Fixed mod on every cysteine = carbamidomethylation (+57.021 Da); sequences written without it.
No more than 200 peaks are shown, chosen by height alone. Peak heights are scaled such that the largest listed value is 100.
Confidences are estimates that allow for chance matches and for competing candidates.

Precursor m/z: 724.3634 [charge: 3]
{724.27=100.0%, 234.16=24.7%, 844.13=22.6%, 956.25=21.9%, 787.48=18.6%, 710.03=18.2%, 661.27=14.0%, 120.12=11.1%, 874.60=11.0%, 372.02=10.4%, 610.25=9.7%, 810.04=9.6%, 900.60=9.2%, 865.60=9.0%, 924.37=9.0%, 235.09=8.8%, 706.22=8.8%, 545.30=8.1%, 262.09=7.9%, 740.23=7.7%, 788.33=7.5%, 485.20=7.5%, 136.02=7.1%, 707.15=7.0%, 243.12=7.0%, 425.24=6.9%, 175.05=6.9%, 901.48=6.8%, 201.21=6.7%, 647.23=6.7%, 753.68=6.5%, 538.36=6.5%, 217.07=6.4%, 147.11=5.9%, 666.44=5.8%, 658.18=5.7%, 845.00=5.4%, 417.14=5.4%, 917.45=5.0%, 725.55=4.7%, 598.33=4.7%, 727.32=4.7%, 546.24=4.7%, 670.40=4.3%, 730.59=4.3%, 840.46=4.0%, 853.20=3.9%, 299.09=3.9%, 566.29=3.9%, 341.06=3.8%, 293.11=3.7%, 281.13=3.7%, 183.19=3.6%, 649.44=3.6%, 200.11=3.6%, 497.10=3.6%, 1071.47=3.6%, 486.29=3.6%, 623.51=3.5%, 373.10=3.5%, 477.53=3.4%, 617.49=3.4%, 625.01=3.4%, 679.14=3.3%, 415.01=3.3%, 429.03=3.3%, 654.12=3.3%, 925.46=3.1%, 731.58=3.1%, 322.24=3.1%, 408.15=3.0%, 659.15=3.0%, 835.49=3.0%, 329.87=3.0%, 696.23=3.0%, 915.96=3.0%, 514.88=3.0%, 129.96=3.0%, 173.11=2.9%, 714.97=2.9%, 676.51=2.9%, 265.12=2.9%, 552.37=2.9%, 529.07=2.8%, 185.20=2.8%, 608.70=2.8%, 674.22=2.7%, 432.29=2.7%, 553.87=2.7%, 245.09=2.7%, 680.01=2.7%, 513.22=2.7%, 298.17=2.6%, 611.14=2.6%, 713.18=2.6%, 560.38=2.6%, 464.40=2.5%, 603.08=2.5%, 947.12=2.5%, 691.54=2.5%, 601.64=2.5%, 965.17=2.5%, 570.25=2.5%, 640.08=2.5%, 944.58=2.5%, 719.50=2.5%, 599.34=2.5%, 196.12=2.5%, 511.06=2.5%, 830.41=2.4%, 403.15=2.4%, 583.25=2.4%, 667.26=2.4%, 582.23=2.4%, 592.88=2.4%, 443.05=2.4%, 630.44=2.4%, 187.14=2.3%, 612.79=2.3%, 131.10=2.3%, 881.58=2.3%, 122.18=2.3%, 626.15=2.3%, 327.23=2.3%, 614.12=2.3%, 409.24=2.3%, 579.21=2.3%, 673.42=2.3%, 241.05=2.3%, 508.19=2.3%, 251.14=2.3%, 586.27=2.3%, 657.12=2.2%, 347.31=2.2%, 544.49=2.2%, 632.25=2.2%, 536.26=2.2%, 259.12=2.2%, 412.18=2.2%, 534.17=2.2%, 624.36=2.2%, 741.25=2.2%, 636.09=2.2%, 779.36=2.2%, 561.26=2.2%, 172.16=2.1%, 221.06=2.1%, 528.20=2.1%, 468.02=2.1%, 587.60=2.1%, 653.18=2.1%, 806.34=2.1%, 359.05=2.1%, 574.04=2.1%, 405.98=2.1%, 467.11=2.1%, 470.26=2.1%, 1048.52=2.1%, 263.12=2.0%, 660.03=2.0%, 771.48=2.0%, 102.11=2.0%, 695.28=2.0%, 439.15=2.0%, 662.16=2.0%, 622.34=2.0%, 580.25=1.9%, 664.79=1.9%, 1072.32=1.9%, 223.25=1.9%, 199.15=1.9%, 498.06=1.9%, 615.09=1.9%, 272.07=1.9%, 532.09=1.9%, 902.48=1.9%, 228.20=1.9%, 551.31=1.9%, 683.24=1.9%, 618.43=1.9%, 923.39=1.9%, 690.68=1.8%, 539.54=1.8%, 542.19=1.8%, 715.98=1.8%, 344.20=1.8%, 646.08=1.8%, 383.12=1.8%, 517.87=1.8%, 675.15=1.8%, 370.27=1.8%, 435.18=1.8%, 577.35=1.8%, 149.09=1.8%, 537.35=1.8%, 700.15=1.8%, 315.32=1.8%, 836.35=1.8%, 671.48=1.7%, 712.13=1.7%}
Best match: [Acetyl]-AEELLLERCDLEIQANGR
Conf.: high
Alternatives: none
Modifications: acetylation on the N-terminus | Molecular formula: C90H151N27O33S | Error: -0.2 ppm | Share of listed intensity explained: 14% | Cleavages seen: 8 of 17 | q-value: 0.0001 | From protein: Protein-glutamine gamma-glutamyltransferase 2 (Tgm2, P21981) | Protein positions: 2-19 | Organism: Mus musculus | Neutral mass: 2170.068 Da | Stretches of unproven order: A1-E2, L6-E7, R8-I13, A15-G17
Identified fragments: 175.05 (y1), 417.14 (y4), 545.30 (y5), 666.44 (y11(2+)), 844.13 (y14(2+)), 965.17 (y16(2+)), 243.12 (b2), 372.02 (b3), 485.20 (b4), 598.33 (b5), 840.46 (b7), 344.20 (a3), 787.48 (y7 or y13(2+)), 900.60 (y8 or y15(2+)), 373.10 (b3 isotope), 599.34 (b5 isotope)

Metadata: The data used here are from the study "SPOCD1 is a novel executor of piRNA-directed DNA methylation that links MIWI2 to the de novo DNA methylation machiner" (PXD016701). The biological material was derived from Mus musculus. Digestion enzyme: trypsin. Spectra were recorded on Orbitrap Fusion Lumos using HCD fragmentation. Expect fragment mass errors of up to 0.5 m/z.